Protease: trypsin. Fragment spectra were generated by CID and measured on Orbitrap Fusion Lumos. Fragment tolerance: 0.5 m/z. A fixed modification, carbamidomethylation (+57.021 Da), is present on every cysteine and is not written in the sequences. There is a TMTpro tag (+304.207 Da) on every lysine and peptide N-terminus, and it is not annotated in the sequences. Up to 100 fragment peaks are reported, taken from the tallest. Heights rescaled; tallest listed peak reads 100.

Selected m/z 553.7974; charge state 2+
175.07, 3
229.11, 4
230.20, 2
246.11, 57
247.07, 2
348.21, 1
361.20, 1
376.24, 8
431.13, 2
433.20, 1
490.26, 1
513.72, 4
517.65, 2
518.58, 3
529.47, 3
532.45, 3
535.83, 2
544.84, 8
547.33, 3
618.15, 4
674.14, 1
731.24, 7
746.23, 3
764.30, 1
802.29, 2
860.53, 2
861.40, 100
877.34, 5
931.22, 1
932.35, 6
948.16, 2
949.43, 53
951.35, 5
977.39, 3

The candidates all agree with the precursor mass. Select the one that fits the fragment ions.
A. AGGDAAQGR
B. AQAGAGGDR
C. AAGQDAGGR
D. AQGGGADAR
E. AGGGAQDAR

E, that is, AGGGAQDAR. A count of matched b and y ions gives 8 for A, 5 for B, 4 for C, 9 for D and 13 for E.

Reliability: confident
Matched peaks:
175.07 y1
246.11 y2
731.24 y8
376.24 b1
547.33 b4
618.15 b5
746.23 b6
861.40 b7
932.35 b8
229.11 y2-NH3
544.84 precursor-H2O++